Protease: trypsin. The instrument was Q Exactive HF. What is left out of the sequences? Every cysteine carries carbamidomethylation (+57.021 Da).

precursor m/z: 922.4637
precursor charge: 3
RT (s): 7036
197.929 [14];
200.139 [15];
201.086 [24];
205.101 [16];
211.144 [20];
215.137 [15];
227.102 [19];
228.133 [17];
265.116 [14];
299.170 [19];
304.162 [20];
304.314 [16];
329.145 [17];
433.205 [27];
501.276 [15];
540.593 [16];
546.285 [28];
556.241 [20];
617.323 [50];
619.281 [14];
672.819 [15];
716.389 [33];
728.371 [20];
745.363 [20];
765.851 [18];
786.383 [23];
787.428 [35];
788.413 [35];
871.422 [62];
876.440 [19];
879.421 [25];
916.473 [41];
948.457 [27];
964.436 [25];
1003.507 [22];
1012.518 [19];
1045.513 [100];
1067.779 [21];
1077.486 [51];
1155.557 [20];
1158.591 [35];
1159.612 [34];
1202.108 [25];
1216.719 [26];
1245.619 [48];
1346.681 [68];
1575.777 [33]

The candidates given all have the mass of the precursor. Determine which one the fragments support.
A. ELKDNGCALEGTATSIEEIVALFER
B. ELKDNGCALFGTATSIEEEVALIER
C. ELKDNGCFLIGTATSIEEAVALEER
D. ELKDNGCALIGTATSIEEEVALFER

C
Totals of matched b and y ions: 1 for A, 1 for B, 14 for C and 1 for D.

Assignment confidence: 99%
Fragment annotation:
201.086  EA internal
215.137  a2
304.162  y2
433.205  y3
546.285  y4
617.323  y5
716.389  y6
787.428  y7
916.473  y8
964.436  b8
1045.513  y9
1077.486  b9
1158.591  y10
1245.619  y11
1346.681  y12
1575.777  y15